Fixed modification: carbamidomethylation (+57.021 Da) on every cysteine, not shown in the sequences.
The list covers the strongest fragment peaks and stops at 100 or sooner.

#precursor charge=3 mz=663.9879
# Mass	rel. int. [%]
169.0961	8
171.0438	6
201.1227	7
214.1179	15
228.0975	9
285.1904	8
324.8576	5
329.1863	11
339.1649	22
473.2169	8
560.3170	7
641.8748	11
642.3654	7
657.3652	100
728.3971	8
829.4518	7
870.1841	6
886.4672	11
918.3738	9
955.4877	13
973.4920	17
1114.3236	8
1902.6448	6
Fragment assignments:
* 169.0961 = int. AP
* 214.1179 = b3
* 329.1863 = y6++
* 473.2169 = b5
* 560.3170 = y5
* 657.3652 = y6
* 728.3971 = y7
* 829.4518 = y8
* 886.4672 = y9
* 918.3738 = b9
* 955.4877 = y10-H2O
* 973.4920 = y10
What it could be:
  GGVVCGDLCVSGTAPAVNTR	0.90
Formula: C80H136N26O29S2; Mass error: +0.5 ppm; Intensity explained: 69%; Neutral mass: 1988.942 Da; Stretches of unproven order: G1-V3, V4-C5, G6-C9, A16-R20

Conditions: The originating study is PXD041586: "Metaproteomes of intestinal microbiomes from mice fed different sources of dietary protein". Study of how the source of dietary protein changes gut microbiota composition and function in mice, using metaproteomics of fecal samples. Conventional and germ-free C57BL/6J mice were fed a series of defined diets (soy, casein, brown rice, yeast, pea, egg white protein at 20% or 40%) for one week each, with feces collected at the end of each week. Conditions of this sample: strain: C57BL/6J; material: feces; treatment: 20% casein protein diet. Proteolysis was carried out with trypsin. The instrument was Q Exactive HF, and the fragmentation method was HCD.